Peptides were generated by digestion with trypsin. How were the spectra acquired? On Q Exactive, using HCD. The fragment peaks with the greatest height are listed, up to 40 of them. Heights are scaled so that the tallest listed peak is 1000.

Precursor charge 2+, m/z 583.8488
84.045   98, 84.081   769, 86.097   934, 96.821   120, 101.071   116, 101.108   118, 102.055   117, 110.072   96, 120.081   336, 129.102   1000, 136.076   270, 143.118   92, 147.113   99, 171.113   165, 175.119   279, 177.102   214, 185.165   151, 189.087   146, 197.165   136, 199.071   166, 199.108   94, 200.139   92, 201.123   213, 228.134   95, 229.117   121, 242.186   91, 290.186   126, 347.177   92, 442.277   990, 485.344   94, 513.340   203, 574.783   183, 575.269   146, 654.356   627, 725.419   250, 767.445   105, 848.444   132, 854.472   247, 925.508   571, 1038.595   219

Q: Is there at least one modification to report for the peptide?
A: None to report.

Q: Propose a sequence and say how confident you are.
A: KLASLPDPLGR (99%)

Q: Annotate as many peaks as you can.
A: 442.277 is y4 | 86.097 is immonium L/I | 84.081 is immonium K-NH3 | 654.356 is y6 | 925.508 is y9 | 175.119 is y1 | 725.419 is b7 | 854.472 is y8 | 1038.595 is y10 | 201.123 is internal SL | 513.340 is b5 | 171.113 is internal LG | 101.108 is a1 | 767.445 is y7 | 485.344 is a5 | 143.118 is internal LG-CO | 242.186 is b2

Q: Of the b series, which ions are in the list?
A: b2, b5 and b7.